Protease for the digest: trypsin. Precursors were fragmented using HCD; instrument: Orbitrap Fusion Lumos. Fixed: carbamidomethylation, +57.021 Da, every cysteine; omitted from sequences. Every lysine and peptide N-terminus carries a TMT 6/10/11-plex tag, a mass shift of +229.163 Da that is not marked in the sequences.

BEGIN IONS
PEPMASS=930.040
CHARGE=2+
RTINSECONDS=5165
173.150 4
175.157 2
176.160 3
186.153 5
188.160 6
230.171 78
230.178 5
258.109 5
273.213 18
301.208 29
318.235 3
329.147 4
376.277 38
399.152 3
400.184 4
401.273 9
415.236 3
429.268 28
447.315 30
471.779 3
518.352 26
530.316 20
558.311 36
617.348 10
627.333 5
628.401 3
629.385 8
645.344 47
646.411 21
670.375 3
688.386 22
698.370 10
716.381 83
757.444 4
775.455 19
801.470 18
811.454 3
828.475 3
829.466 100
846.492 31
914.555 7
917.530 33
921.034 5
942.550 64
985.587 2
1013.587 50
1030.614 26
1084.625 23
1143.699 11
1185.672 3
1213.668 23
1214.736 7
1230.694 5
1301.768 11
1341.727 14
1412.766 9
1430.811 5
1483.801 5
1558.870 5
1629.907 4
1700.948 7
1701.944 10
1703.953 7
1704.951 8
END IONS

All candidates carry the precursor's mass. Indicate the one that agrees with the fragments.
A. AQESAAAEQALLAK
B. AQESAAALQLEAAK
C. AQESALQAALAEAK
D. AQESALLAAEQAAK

D

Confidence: 0.99
What each peak is: 829.466 -> b6, 716.381 -> b5, 230.171 -> tag ion, 942.550 -> b7, 1013.587 -> b8, 645.344 -> b4, 376.277 -> y1, 558.311 -> b3, 917.530 -> y7, 846.492 -> y6, 447.315 -> y2, 301.208 -> b1, 429.268 -> b2, 518.352 -> y3, 1030.614 -> y8, 1213.668 -> b10, 1084.625 -> b9, 688.386 -> a5, 646.411 -> y4, 530.316 -> a3, 775.455 -> y5, 801.470 -> a6, 273.213 -> a1, 1341.727 -> b11, 1143.699 -> y9, 1301.768 -> y11, 698.370 -> b5-H2O, 617.348 -> a4, 401.273 -> a2, 1412.766 -> b12, 629.385 -> y4-NH3, 914.555 -> a7, 1214.736 -> y10, 921.034 -> p-H2O(2+), 1430.811 -> y12, 258.109 -> internal QE, 1483.801 -> b13, 627.333 -> b4-H2O, 1558.870 -> y13, 400.184 -> internal AAEQ, 329.147 -> internal AEQ, 757.444 -> y5-H2O, 828.475 -> y6-H2O, 1185.672 -> a10, 811.454 -> b6-H2O, 628.401 -> y4-H2O, 985.587 -> a8